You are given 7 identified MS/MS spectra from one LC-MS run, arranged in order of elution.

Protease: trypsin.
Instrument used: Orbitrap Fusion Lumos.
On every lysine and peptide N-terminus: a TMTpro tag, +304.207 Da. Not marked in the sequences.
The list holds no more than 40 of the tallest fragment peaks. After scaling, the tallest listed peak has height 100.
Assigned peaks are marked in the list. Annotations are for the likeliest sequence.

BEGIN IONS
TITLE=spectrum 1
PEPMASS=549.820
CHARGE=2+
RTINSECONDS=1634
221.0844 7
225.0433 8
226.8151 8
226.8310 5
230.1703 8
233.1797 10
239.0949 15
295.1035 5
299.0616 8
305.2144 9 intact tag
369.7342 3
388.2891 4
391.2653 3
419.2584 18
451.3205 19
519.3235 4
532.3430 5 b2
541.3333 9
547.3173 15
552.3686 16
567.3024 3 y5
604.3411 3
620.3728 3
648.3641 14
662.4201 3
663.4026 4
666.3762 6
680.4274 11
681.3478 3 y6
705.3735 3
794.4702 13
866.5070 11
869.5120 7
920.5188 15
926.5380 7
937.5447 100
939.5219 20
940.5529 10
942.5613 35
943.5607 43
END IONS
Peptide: INPHSAR (confidence 0.90)
Matched intensity: 4% | Cleavages seen: 2 of 6

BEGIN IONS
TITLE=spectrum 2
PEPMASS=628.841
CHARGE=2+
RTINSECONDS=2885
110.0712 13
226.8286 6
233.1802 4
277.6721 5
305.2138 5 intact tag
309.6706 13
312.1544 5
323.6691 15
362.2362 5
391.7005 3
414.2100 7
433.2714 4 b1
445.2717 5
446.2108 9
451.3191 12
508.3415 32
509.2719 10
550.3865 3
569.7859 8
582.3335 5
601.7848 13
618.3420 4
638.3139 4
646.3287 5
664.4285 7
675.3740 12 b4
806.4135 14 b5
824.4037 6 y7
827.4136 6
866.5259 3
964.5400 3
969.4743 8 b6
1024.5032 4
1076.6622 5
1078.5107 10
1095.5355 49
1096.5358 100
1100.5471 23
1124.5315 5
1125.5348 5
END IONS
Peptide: QNAGMYLR (confidence 0.90)
Matched intensity: 11% | Cleavages seen: 4 of 7

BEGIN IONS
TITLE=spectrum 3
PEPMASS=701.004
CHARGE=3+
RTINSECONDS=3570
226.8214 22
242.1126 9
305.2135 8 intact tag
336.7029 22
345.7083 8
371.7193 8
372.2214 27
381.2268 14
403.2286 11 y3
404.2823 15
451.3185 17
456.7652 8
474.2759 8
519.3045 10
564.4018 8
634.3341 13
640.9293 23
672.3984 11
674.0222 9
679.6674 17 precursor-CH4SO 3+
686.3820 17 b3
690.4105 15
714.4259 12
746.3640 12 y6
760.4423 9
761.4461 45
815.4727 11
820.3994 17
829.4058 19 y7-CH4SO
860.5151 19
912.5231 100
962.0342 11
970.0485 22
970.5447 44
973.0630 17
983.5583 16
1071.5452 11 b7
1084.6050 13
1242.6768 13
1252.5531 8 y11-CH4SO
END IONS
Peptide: SFFVGNDHM[Oxidation]VEDVER (confidence 0.90)
Matched intensity: 15% | Cleavages seen: 4 of 14
Further peaks fit a co-eluting peptide: VQGTAVSATAPTAAGQVLR [z=3] - 690.4105 = b4, 714.4259 = y7, 761.4461 = b5, 815.4727 = y8, 860.5151 = b6, 912.5231 = y9, 983.5583 = y10, 1084.6050 = y11, 1242.6768 = y13

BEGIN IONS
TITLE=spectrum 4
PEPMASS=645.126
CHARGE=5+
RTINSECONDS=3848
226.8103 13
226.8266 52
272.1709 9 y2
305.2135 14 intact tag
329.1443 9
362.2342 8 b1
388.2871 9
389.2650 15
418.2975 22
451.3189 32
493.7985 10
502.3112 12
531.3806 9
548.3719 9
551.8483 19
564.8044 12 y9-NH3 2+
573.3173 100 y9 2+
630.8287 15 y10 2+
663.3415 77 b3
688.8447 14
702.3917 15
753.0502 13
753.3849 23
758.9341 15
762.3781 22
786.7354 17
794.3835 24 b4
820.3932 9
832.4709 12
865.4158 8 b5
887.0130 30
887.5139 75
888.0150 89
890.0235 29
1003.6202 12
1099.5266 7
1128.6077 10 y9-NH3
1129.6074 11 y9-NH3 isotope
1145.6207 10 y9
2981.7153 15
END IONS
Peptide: GWDMATGEKDFDDPLNQQHRPR (confidence 0.90)
Matched intensity: 33% | Cleavages seen: 7 of 21

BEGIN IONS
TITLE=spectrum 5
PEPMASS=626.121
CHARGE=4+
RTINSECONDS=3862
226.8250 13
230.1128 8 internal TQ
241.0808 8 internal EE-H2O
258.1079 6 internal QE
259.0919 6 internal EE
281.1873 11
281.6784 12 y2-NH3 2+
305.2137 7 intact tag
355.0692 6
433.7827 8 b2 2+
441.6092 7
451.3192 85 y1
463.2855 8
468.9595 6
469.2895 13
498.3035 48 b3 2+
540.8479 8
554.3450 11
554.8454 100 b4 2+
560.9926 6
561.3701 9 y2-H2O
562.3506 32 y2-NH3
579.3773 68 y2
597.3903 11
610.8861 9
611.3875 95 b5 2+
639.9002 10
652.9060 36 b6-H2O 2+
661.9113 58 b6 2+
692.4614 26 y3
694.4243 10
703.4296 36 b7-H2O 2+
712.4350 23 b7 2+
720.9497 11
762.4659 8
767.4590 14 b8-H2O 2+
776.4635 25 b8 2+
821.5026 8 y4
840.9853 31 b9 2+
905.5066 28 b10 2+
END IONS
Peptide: KEELLTTQEELQK (confidence 0.99)
Matched intensity: 84% | Cleavages seen: 11 of 12

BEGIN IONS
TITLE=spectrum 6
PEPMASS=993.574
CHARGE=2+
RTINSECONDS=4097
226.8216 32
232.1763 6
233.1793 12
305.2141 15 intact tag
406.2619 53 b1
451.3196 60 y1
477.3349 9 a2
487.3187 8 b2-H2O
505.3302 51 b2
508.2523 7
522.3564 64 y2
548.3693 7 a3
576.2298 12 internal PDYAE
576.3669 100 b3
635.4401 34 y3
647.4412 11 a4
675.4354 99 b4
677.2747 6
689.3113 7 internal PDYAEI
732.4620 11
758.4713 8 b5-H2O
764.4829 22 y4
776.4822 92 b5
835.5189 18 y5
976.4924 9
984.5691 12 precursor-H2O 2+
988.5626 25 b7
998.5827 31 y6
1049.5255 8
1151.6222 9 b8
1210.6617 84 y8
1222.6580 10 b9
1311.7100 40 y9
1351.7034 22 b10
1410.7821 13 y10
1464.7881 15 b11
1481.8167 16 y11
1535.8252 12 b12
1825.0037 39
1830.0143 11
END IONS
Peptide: TVAVTPDYAEIAK (confidence 0.99)
Matched intensity: 87% | Cleavages seen: 11 of 12

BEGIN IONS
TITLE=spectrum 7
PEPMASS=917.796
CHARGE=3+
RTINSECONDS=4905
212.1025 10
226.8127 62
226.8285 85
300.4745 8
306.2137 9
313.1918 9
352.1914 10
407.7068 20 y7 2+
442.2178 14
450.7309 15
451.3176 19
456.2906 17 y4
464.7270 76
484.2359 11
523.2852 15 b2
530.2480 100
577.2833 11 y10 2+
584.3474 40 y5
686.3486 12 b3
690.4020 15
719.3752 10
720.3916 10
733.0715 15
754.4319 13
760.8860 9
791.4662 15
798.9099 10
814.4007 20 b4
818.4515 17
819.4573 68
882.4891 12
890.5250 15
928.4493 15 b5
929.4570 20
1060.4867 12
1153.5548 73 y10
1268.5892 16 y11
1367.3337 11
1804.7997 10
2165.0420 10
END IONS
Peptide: AM[Oxidation]YQNMLVVIDPNQDDQPALR (confidence 0.90)
Matched intensity: 25% | Cleavages seen: 9 of 20